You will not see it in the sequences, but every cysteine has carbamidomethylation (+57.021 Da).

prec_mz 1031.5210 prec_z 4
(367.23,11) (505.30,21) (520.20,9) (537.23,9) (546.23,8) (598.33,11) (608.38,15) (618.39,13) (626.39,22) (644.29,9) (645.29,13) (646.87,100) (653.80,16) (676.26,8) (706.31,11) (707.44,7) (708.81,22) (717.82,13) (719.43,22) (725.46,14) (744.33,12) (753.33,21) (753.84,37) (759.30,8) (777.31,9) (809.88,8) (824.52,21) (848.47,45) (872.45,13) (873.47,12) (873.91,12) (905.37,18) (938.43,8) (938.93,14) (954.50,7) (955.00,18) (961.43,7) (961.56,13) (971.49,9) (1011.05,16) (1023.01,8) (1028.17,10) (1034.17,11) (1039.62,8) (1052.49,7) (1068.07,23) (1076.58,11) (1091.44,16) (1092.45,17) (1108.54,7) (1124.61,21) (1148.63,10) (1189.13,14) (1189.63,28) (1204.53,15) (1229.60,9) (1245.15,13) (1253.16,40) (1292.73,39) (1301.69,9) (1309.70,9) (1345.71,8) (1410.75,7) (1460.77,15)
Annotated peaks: nothing assigned
First choice: unknown
Measured neutral mass: 4122.055 Da

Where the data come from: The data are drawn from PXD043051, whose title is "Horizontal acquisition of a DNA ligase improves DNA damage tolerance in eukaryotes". Source organism: Adineta vaga. Sample details: material: whole animal soluble protein extract. Enzyme: trypsin. Instrument | timsTOF Pro.